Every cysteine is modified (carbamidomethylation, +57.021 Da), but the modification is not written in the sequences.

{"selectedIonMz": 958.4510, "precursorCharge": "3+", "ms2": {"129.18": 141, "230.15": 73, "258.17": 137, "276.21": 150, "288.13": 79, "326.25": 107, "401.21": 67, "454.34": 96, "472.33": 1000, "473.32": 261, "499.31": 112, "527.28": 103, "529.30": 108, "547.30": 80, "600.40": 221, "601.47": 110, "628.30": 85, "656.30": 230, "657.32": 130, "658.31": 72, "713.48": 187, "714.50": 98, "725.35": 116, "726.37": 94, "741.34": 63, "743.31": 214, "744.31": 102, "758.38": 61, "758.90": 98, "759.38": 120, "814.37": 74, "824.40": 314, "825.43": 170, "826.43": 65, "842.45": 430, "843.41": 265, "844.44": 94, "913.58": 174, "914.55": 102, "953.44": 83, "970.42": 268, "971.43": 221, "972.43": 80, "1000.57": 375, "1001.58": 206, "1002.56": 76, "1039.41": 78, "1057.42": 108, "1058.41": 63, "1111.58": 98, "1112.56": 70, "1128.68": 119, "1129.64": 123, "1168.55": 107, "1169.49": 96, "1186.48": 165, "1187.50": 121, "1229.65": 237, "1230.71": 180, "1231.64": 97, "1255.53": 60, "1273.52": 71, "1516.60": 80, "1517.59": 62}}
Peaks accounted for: [(129.18, "y1-18"), (258.17, "y2-18"), (276.21, "y2"), (454.34, "y4-18"), (472.33, "y4"), (473.32, "y4 isotope"), (527.28, "b5"), (529.30, "b10(2+)"), (600.40, "y5"), (601.47, "y5 isotope"), (628.30, "a6 or b12-18(2+)"), (656.30, "b6"), (657.32, "b6 isotope"), (713.48, "y6"), (714.50, "y6 isotope"), (725.35, "b7-18"), (743.31, "b7"), (744.31, "b7 isotope"), (758.90, "b14(2+)"), (824.40, "b8-18"), (825.43, "b8-18 isotope"), (842.45, "y7 or b8"), (913.58, "y8"), (914.55, "y8 isotope"), (953.44, "b9-17"), (970.42, "b9"), (1000.57, "y9"), (1001.58, "y9 isotope"), (1039.41, "b10-18"), (1057.42, "b10"), (1058.41, "b10 isotope"), (1111.58, "y10-17"), (1112.56, "y10-17 isotope"), (1128.68, "y10"), (1168.55, "b11-18"), (1186.48, "b11"), (1187.50, "b11 isotope"), (1229.65, "y11"), (1230.71, "y11 isotope"), (1255.53, "b12-18"), (1273.52, "b12"), (1516.60, "b14"), (1517.59, "b14 isotope")]
Likeliest peptide: SSQSHESVQSESNEQTQSAELKPVEK
Confidence: confident
Other contenders: n/a
Modified residues: none
Chemical formula: C116H189N35O50
Matched intensity: 78%
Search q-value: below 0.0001
From protein: Translation initiation factor IF-2 (infB, Q10XM3)

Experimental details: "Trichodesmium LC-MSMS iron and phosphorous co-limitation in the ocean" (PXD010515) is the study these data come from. Sample from Trichodesmium erythraeum IMS101. Conditions of this sample: strain: IMS101. enzyme=trypsin. Source instrument: Orbitrap Fusion. The fragment scans are low resolution (about ±0.5 m/z).